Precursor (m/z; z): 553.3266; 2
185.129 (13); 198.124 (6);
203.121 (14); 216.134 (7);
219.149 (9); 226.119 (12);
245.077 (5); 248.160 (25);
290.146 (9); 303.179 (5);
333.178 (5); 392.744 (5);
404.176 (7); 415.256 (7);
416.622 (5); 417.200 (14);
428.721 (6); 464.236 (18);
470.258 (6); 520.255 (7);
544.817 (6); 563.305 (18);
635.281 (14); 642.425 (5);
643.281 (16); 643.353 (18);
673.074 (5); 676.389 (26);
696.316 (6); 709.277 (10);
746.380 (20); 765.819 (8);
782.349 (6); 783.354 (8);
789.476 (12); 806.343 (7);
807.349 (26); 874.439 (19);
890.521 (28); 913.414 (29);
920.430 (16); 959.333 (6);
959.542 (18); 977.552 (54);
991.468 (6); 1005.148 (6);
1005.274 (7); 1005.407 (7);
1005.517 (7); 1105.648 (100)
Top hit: KSTLIVSETK
P(correct): 99%
Modifications: none
Molecular formula: C48H88N12O17
Precursor mass error: -0.4 ppm
Explained intensity: 50%
Bond coverage: 8 of 9
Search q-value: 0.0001
Protein match: Nucleolar protein 58 (NOP58, Q12499)
Location: 84-93
Protein's organism: Saccharomyces cerevisiae
Order not shown by the fragments: S7-E8
Peak labels: 198.124 b2-H2O, 216.134 b2, 248.160 y2, 415.256 STLI internal, 417.200 VSET internal, 464.236 y4, 544.817 precursor-NH3++, 563.305 y5, 642.425 b6, 676.389 y6, 789.476 y7, 890.521 y8, 959.542 b9, 977.552 y9, 1105.648 precursor

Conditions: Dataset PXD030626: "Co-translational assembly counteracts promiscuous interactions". The sample comes from Saccharomyces cerevisiae. Experimental condition: material: affinity pull-down eluate. Protease for the digest: trypsin. Measurements were performed with Orbitrap Fusion Lumos as the instrument. The software merged each recognised isotope cluster into one peak at charge 1.